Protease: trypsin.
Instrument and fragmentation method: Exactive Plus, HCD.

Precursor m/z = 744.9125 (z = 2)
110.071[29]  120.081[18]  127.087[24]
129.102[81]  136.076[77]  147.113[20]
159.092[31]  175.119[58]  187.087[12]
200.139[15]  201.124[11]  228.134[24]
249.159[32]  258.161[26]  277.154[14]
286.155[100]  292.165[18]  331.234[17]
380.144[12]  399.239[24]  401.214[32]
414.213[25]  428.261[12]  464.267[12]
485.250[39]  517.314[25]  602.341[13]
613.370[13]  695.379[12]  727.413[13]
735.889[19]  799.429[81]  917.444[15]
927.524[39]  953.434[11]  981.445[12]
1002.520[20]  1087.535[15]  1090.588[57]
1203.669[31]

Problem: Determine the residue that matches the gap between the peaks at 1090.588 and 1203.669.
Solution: The spacing comes out at 113.081. That corresponds to leucine or isoleucine (L/I), residue mass 113.084.

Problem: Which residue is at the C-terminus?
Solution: Arginine (R).

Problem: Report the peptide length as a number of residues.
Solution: Length: 12 residues.

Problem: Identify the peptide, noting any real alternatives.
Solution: VWIYKGEVLPER, 0.99

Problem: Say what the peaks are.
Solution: 136.076 is imm. Y, 159.092 is imm. W, 175.119 is y1, 249.159 is int. IY-CO, 258.161 is a2, 277.154 is int. IY, 286.155 is b2, 292.165 is int. YK, 399.239 is b3, 401.214 is y3, 464.267 is y8++, 602.341 is y10++, 613.370 is y5, 695.379 is y11++, 799.429 is y7, 927.524 is y8, 1090.588 is y9, 1203.669 is y10

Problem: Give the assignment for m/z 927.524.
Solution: For m/z 927.524, the assignment is y8: the last 8 residues (KGEVLPER), charge 1+.